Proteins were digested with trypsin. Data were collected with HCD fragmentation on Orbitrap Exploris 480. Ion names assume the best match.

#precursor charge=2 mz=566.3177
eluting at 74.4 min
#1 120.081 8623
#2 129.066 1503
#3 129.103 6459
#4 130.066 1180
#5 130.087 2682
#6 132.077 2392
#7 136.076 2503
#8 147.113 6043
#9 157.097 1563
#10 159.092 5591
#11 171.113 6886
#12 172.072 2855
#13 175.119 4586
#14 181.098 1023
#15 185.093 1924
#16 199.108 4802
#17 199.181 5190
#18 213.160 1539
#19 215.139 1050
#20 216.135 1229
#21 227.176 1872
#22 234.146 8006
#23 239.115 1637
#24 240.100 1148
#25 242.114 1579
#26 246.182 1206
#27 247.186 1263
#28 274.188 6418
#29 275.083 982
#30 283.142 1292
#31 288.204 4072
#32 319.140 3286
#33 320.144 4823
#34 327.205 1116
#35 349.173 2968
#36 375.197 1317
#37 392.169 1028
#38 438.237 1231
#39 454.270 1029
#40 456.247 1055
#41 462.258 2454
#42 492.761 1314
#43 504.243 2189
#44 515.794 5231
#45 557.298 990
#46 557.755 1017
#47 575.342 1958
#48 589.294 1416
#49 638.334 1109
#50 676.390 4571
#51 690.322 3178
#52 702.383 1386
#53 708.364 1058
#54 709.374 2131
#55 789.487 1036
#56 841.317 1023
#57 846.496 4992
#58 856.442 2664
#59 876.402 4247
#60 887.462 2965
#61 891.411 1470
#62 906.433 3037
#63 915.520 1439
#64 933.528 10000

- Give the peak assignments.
  y1-H2O = 129.103, y1-NH3 = 130.087, y1 = 147.113, a2 = 171.113, b2-H2O = 181.098, b2 = 199.108, y2-H2O = 216.135, y2 = 234.146, internal PSG = 242.114, y3 = 349.173, b5-H2O = 438.237, b5 = 456.247, y4 = 462.258, y10²⁺ = 515.794, b6 = 557.298, y5 = 575.342, y6 = 676.390, y8 = 846.496, y9-H2O = 915.520, y9 = 933.528

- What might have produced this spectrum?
  TPSGLTLLDSK 0.99

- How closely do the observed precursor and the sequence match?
  +2.2 ppm, based on a calculated m/z of 566.3164.

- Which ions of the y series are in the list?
  y1, y2, y3, y4, y5, y6, y8, y9 and y10.